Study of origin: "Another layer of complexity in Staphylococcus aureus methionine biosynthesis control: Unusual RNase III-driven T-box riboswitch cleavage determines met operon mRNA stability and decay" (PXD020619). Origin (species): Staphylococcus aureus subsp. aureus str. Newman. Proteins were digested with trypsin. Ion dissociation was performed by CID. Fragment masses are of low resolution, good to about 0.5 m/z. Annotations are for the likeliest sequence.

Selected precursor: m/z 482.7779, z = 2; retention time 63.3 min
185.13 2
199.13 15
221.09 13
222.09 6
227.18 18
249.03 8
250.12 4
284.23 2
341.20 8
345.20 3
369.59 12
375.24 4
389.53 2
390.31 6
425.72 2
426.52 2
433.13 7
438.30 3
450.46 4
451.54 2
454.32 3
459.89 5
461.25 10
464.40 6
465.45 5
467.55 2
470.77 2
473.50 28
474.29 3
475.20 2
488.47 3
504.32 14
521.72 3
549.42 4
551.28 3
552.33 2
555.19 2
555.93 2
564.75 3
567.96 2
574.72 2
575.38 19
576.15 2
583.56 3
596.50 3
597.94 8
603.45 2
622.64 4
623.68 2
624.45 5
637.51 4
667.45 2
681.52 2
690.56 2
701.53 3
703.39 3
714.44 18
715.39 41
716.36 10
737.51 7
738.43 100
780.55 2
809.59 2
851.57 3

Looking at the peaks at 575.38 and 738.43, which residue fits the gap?
The spacing comes out at 163.05. That corresponds to tyrosine (Y), residue mass 163.06.

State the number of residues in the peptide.
Number of residues: 8.

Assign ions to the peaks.
185.13: y(1) +R(+10)
284.23: y(2) +V
341.20: y(3) +G
504.32: y(4) +Y
575.38: y(5) +A
738.43: y(6) +Y
369.59: y(6)^2+
851.57: y(7) +L
227.18: b(2) +LL
390.31: b(3) +Y
461.25: b(4) +A
624.45: b(5) +Y
199.13: a(2)

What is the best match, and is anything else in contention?
LLYAYGVR(+10)
Est. probability: 0.99

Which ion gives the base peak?
At m/z 738.43 the ion is y(6), which denotes the last 6 residues (YAYGVR), charge 1+.